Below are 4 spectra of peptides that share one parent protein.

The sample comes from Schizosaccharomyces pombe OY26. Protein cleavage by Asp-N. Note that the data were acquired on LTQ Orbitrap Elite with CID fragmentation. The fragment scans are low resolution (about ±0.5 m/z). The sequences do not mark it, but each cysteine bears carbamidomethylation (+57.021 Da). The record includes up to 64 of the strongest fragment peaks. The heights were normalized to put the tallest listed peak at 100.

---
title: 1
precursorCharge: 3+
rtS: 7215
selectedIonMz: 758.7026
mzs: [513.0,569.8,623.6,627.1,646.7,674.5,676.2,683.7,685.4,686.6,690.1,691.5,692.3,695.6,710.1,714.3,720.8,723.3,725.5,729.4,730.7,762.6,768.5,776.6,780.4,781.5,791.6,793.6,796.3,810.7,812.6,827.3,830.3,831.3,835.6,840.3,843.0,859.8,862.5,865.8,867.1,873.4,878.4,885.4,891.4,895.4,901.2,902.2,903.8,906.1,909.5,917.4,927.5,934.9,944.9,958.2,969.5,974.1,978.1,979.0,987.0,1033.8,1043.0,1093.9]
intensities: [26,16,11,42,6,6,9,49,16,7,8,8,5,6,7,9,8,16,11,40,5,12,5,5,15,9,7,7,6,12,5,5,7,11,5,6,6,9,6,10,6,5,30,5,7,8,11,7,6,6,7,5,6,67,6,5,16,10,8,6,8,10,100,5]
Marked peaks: 780.4 -> y7, 909.5 -> y8, 720.8 -> y18+++, 685.4 -> b5, 895.4 -> b7, 513.0 -> b8++, 569.8 -> b9++, 627.1 -> b10++, 683.7 -> b11++, 878.4 -> b14++, 934.9 -> b15++, 623.6 -> b15+++, 978.1 -> b16++, 1043.0 -> b17++, 729.4 -> b18+++, 686.6 -> b5 isotope, 781.5 -> y7 isotope
Call: DRHEFPLEIDLEPYLSETA
Confidence: confident, 99%

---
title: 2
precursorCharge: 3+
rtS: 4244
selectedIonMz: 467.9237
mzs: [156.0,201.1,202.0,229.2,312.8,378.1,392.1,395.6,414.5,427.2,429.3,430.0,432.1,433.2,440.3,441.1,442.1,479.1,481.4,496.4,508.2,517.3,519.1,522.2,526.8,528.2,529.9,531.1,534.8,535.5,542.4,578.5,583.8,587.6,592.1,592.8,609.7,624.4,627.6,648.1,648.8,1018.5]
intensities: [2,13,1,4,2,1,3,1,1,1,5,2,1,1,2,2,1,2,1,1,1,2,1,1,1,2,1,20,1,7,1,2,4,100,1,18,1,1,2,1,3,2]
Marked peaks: 531.1 -> y8++, 587.6 -> y9++, 392.1 -> y9+++, 229.2 -> b2, 578.5 -> y9-H2O++, 201.1 -> a2
Call: DIICFEKKLVH
Confidence: confident, 99%

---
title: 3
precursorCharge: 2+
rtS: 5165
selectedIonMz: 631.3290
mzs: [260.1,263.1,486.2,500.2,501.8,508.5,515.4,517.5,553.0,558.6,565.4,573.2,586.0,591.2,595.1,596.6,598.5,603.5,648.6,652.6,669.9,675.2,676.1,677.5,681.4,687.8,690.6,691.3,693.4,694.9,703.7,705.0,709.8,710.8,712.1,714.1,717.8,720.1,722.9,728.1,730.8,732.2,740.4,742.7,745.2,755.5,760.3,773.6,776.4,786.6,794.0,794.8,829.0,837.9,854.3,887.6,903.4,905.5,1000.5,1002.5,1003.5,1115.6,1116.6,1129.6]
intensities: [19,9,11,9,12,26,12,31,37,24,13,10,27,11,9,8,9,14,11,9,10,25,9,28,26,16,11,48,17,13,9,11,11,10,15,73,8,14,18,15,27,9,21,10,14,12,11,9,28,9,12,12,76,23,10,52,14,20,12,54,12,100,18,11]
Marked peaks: 260.1 -> y2, 515.4 -> y4, 776.4 -> y6, 905.5 -> y7, 517.5 -> y8++, 486.2 -> b4, 903.4 -> b7, 1002.5 -> b8, 1115.6 -> b9, 1129.6 -> y9-NH3, 1003.5 -> b8 isotope, 1116.6 -> b9 isotope
Call: DIQEFNRVLQ
Confidence: confident, 99%

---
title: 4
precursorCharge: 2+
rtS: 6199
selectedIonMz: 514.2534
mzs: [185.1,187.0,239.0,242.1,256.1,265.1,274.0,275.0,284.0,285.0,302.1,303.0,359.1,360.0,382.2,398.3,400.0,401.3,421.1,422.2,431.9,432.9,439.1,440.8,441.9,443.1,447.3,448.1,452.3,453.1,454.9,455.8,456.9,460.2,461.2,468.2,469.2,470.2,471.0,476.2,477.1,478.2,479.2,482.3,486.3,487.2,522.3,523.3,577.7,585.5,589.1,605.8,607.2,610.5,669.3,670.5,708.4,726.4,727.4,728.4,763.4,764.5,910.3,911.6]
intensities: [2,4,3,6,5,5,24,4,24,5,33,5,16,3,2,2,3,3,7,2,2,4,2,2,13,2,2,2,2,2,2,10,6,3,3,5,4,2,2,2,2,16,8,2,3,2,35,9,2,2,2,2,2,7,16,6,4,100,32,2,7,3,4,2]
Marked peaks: 265.1 -> y2, 421.1 -> y3, 522.3 -> y4, 669.3 -> y5, 726.4 -> y6, 302.1 -> b2, 359.1 -> b3, 607.2 -> b5, 763.4 -> b6, 910.3 -> b7, 455.8 -> b7++, 708.4 -> y6-H2O, 284.0 -> b2-H2O, 589.1 -> b5-H2O, 274.0 -> a2, 478.2 -> a4, 360.0 -> b3 isotope, 422.2 -> y3 isotope, 523.3 -> y4 isotope, 727.4 -> y6 isotope, 764.5 -> b6 isotope
Call: DWGFTRFV
Confidence: confident, 99%

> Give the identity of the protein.
Ubiquitin carboxyl-terminal hydrolase 15 (ubp15, Q9UTT1).

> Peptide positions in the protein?
DWGFTRFV (169-176), DIQEFNRVLQ (311-320), DRHEFPLEIDLEPYLSETA (439-457), DIICFEKKLVH (791-801).

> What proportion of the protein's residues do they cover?
They account for 48 of the protein's 1129 residues (4%).